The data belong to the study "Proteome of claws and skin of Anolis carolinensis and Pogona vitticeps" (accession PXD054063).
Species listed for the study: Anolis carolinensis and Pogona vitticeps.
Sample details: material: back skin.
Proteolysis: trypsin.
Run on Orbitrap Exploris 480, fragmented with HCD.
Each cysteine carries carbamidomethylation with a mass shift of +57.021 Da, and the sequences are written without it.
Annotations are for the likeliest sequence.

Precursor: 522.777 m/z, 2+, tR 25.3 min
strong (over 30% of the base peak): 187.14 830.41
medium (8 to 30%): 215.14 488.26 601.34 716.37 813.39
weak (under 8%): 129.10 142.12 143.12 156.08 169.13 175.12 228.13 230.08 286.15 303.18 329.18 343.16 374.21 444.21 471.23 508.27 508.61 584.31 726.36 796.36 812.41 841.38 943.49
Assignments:
- 175.12: y1+ +R
- 303.18: y2+ +Q
- 374.21: y3+ +A
- 488.26: y4+ +N
- 601.34: y5+ +L
- 716.37: y6+ +D
- 830.41: y7+ +N
- 943.49: y8+ +I
- 215.14: b2+ +TI
- 329.18: b3+ +N
- 444.21: b4+ +D
- 286.15: y2-NH3+
- 471.23: y4-NH3+
- 584.31: y5-NH3+
- 813.39: y7-NH3+
- 187.14: a2+
- 228.13: int. IN
- 230.08: int. ND
- 343.16: int. IND
ID: TINDLNAQR 0.99
PTMs: none; Chemical formula: C42H73N15O16; Intensity explained: 94%; Backbone bonds with an ion: 8 of 8; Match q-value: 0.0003; Neutral mass: 1043.539 Da; Stretches of unproven order: none